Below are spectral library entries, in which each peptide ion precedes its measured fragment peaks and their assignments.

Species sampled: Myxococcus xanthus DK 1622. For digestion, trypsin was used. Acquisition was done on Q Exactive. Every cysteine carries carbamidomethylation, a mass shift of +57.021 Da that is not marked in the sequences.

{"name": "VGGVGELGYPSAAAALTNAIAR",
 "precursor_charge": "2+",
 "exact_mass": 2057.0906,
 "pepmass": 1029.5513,
 "mz": [147.113, 169.098, 171.113, 175.119, 187.072, 197.130, 212.103, 214.119, 215.139, 226.119, 246.157, 263.141, 271.141, 285.194, 286.141, 300.156, 334.179, 352.189, 375.205, 400.183, 431.231, 454.230, 495.257, 564.812, 565.306, 567.310, 617.296, 624.317, 645.370, 669.361, 693.375, 733.346, 786.395, 804.422, 814.410, 829.498, 832.424, 900.517, 912.826, 913.163, 958.028, 971.570, 987.548, 1013.546, 1102.586, 1128.607, 1162.575, 1209.680, 1226.401, 1226.685, 1269.649, 1270.649, 1272.661, 1333.620, 1351.740, 1368.702, 1385.746, 1389.747, 1446.772, 1501.767, 1559.841, 1706.852, 1707.876, 1745.931],
 "RelativeIntensity": [26, 24, 23, 110, 26, 23, 27, 82, 25, 37, 25, 262, 29, 46, 30, 31, 162, 310, 64, 53, 27, 24, 24, 58, 27, 27, 35, 27, 35, 24, 29, 28, 26, 28, 89, 29, 36, 87, 71, 72, 59, 72, 27, 89, 28, 135, 27, 25, 34, 999, 60, 64, 75, 26, 60, 33, 92, 98, 315, 34, 102, 71, 26, 31],
 "ann": ["", "", "int LG", "y1", "int GE", "int LT-H2O", "", "b3", "int LT", "", "y2", "", "int GGVG", "", "int VGE", "int GEL", "int LGY", "", "", "", "int LGYP", "", "", "", "", "", "", "", "y6", "b8", "", "", "", "a9", "b9-H2O", "y8", "b9", "y9", "", "", "", "y10", "", "", "", "", "", "y13-NH3", "", "y13", "", "", "", "", "", "", "", "y14", "y15", "", "y16", "", "", "y18"]}
Confidence in the match: 99%

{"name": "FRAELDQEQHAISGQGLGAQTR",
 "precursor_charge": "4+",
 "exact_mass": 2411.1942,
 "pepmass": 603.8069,
 "mz": [171.113, 173.092, 175.119, 183.114, 186.087, 200.139, 201.123, 228.135, 257.124, 259.140, 276.134, 276.166, 288.203, 313.114, 358.165, 361.184, 387.199, 404.225, 462.248, 475.263, 490.236, 504.255, 515.260, 532.284, 589.951, 613.798, 617.336, 620.283, 621.282, 627.797, 645.369, 649.315, 654.310, 663.315, 699.335, 702.389, 704.356, 705.853, 710.849, 718.378, 719.856, 732.370, 754.366, 763.373, 782.881, 783.381, 791.882, 800.397, 803.425, 855.915, 862.420, 863.411, 870.430, 875.918, 884.425, 932.467, 946.515, 977.426, 978.437, 989.465, 1101.516, 1102.504, 1117.525, 1254.582],
 "RelativeIntensity": [39, 28, 146, 35, 34, 167, 22, 69, 22, 28, 50, 60, 26, 26, 22, 26, 40, 100, 23, 112, 43, 37, 27, 999, 33, 50, 33, 31, 37, 171, 94, 82, 30, 308, 24, 179, 44, 43, 24, 27, 168, 102, 56, 89, 38, 58, 58, 85, 28, 64, 45, 46, 27, 42, 187, 90, 22, 32, 151, 31, 32, 24, 59, 22],
 "ann": ["int GL", "", "y1", "int IS-H2O", "int GQ", "", "int IS", "int GLG", "int GAQ", "y2-NH3", "", "y2", "", "", "", "", "y3-NH3", "y3", "", "y4", "", "b4", "y5-NH3", "y5", "b16^3", "", "b5", "", "", "b10^2", "y6", "", "b11-H2O^2", "b11^2", "", "y7", "", "", "b12-H2O^2", "", "b12^2", "b6", "b13-H2O^2", "b13^2", "b14-H2O^2", "b14-H2O^2 M+1", "b14^2", "", "", "b15^2", "", "", "", "b16-NH3^2", "b16^2", "", "", "", "", "b8", "", "", "b9", "b10"]}
Confidence in the match: 99%

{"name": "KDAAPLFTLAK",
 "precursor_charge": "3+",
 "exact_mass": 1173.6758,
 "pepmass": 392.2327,
 "mz": [84.081, 86.097, 101.108, 110.072, 120.081, 129.102, 130.086, 136.076, 143.118, 147.113, 149.023, 155.118, 157.061, 158.092, 175.072, 175.119, 176.107, 181.134, 183.149, 187.071, 187.144, 200.139, 201.124, 203.066, 211.144, 215.139, 218.150, 219.149, 221.129, 226.119, 231.113, 242.131, 244.129, 247.144, 249.123, 251.102, 286.176, 297.155, 305.161, 315.165, 322.187, 331.233, 341.182, 344.197, 358.209, 362.209, 368.193, 369.177, 386.203, 421.255, 432.281, 442.266, 454.265, 455.264, 469.256, 483.256, 536.282, 561.342, 568.345, 579.350, 582.339, 596.339, 635.352, 692.434],
 "RelativeIntensity": [246, 592, 17, 52, 999, 162, 68, 29, 31, 141, 81, 41, 47, 20, 39, 106, 23, 37, 35, 18, 68, 39, 23, 39, 20, 57, 240, 212, 32, 21, 46, 22, 101, 20, 54, 59, 24, 24, 42, 58, 51, 99, 53, 79, 19, 26, 37, 21, 381, 59, 180, 18, 33, 33, 86, 143, 234, 37, 35, 171, 79, 109, 54, 27],
 "ann": ["immonium K-NH3", "immonium L/I", "a1", "", "immonium F", "y1-H2O", "y1-NH3", "", "", "y1", "", "", "", "", "", "", "", "", "int PL-CO", "int DA", "int TL-CO", "y2-H2O", "y2-NH3", "", "int PL", "int TL", "y2", "", "int FT-CO", "b2-H2O", "int FT-H2O", "b5^2", "b2", "", "int FT", "", "int TLA", "b3-H2O", "", "b3", "", "y3", "", "int LFT-H2O", "a4", "int LFT", "b4-H2O", "b4-NH3", "b4", "", "y4", "", "", "a5", "", "b5", "", "y5-H2O", "a6", "y5", "", "b6", "", "y6"]}
Confidence in the match: 99%